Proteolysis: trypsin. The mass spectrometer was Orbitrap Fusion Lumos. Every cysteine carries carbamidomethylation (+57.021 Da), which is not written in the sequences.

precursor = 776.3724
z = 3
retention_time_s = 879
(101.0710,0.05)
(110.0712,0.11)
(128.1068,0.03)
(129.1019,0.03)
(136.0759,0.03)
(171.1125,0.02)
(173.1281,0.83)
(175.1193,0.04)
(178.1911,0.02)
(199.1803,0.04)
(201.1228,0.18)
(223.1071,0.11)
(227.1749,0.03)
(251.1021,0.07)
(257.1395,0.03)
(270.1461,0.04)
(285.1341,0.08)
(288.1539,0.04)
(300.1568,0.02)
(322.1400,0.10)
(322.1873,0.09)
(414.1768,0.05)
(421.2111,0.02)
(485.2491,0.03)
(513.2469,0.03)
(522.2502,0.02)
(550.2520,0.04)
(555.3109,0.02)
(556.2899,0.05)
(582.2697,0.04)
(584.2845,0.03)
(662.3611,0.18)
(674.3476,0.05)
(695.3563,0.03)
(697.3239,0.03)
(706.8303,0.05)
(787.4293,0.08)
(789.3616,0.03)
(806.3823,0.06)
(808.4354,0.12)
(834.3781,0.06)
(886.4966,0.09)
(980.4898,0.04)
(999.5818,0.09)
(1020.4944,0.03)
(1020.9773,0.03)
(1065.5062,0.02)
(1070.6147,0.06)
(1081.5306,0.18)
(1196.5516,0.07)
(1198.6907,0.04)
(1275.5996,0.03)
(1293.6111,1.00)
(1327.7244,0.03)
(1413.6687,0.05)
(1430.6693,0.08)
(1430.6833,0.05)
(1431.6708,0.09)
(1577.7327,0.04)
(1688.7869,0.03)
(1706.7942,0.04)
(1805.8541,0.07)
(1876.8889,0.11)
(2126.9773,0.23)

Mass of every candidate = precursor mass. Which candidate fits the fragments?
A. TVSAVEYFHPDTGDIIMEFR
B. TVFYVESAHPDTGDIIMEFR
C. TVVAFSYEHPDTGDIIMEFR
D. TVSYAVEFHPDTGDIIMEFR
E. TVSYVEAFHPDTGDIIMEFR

Candidate D.

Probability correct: 99%
Fragment annotation:
- y1, 175.12
- y2, 322.19
- y4, 582.27
- y5, 695.36
- y6, 808.44
- y8, 980.49
- y9, 1081.53
- y10, 1196.55
- y11, 1293.61
- y12, 1430.67
- y13, 1577.73
- y13²⁺, 789.36
- y14, 1706.79
- y15, 1805.85
- y17²⁺, 1020.49
- y18, 2126.98
- b2, 201.12
- b3, 288.15
- b5, 522.25
- b17, 1876.89
- y11-H2O, 1275.60
- y12-NH3, 1413.67
- y12-H2O²⁺, 706.83
- y14-H2O, 1688.79
- b3-H2O, 270.15
- a2, 173.13
- int AV, 171.11
- int II-CO, 199.18
- int SY-CO, 223.11
- int II, 227.17
- int SY, 251.10
- int FH-CO, 257.14
- int FH, 285.13
- int AVE, 300.16
- int SYA, 322.14
- int EFH, 414.18
- int VEFH, 513.25
- H immonium, 110.07
- Y immonium, 136.08
- y12 13C, 1431.67